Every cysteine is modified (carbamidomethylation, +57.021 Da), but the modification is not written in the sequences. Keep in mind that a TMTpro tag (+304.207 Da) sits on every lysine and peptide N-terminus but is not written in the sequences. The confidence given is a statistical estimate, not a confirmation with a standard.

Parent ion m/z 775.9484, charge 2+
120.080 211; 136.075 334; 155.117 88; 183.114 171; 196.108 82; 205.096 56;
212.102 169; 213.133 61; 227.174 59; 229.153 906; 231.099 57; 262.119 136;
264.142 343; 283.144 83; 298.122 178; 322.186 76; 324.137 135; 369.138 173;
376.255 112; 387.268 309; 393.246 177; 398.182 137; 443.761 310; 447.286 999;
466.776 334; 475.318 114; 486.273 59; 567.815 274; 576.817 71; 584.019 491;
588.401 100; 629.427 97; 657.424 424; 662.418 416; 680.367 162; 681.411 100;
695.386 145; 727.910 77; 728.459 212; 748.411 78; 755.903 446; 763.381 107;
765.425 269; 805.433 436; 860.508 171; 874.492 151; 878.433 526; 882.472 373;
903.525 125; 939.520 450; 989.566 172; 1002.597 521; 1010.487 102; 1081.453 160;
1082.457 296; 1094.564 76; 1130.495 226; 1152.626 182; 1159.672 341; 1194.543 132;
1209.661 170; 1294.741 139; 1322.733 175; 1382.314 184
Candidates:
1. AAPLAGFGYGLPI 0.99
PTMs: only the fixed ones; Elemental formula: C69[13C]7H116N14[15N]2O18; Theoretical neutral mass: 1549.8829 Da; Precursor mass error: -0.4 ppm; Backbone bonds with an ion: 8 of 12; Protein: [Pyruvate dehydrogenase (acetyl-transferring)] kinase isozyme 3, mitochondrial (PDK3, Q15120); Species: Homo sapiens; Measured neutral mass: 1549.882 Da; Termini: one end was not made by the enzyme; Order taken from the database: P3-L4, G6-G8, P12-I13
Fragment matches:
mz,ion
120.080,F immonium
136.075,Y immonium
229.153,y2
262.119,GFG internal
376.255,b1
447.286,b2
629.427,a4
657.424,b4
728.459,b5
989.566,b8
1152.626,b9
1209.661,b10
1294.741,a11
1322.733,b11

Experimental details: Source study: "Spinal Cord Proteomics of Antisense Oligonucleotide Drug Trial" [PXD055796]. The sample material stems from Homo sapiens. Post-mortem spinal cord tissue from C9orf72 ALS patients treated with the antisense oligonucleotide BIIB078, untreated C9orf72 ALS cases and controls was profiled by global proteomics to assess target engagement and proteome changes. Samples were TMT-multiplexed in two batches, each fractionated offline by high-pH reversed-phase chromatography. Sample details: run type: fraction series; material: spinal cord tissue; extract: high-pH reversed-phase peptide fraction; fraction: 24. Protease for the digest: trypsin. Fragment spectra were generated by HCD and measured on Orbitrap Astral.